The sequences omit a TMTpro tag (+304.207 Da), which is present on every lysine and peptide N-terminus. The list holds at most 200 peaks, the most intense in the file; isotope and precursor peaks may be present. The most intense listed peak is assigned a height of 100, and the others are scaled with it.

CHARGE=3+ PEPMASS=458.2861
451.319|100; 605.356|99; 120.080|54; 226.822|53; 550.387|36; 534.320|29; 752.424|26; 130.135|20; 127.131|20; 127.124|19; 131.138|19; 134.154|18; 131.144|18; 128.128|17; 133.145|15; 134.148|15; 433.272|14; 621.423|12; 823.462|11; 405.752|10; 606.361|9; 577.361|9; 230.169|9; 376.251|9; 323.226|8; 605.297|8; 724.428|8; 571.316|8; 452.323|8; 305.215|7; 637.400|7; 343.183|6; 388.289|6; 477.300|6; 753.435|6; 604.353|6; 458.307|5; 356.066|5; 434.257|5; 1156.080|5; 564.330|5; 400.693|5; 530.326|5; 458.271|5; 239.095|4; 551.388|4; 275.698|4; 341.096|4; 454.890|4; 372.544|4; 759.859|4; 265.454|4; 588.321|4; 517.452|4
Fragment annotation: [(451.319, "y1"), (550.387, "y2"), (275.698, "y2^2"), (621.423, "y3"), (376.251, "b1"), (477.300, "b2"), (534.320, "b3"), (605.356, "b4"), (752.424, "b5"), (823.462, "b6"), (577.361, "a4"), (724.428, "a5"), (120.080, "imm. F"), (305.215, "tag ion"), (127.124, "tag reporter"), (127.131, "tag reporter"), (128.128, "tag reporter"), (130.135, "tag reporter"), (131.138, "tag reporter"), (131.144, "tag reporter"), (133.145, "tag reporter"), (134.148, "tag reporter"), (134.154, "tag reporter"), (452.323, "y1 iso1"), (551.388, "y2 iso1"), (606.361, "b4 iso1")]
Top candidate: ATGAFAVK [99%]
Modified residues: only the fixed ones
Chemical formula: C51[13C]14H107N11[15N]4O16
Calculated monoisotopic mass: 1371.8371 Da
Source protein: Fumarylacetoacetate hydrolase family protein (Bd0294, Q6MR07)
Residues: 62-69
Observed mass: 1371.836 Da

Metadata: This one is from Bdellovibrio bacteriovorus HD100. Conditions of this sample: strain: HD100 and K-12 MG1655; material: cell pellet; genotype: wild type; medium: Ca/HEPES buffer. The protease here was trypsin. Instrument = Orbitrap Fusion Lumos.